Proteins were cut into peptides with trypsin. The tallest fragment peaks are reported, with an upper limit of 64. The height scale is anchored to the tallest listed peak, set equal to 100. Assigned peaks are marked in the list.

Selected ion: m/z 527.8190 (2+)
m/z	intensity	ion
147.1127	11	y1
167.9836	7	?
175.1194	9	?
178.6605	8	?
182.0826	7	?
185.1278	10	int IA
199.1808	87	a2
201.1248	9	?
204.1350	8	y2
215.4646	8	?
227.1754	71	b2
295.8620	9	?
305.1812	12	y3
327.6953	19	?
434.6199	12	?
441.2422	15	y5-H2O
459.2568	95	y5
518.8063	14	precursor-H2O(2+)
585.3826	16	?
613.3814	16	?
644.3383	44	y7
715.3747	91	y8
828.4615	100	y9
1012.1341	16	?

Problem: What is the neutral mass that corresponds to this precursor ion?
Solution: 1053.623 Da, which is the difference m/z − 1.00728 multiplied by 2.

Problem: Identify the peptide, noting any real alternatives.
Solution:
* ILIAGQPGTGK 0.99

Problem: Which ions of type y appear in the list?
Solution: y1, y2, y3, y5, y7, y8 and y9.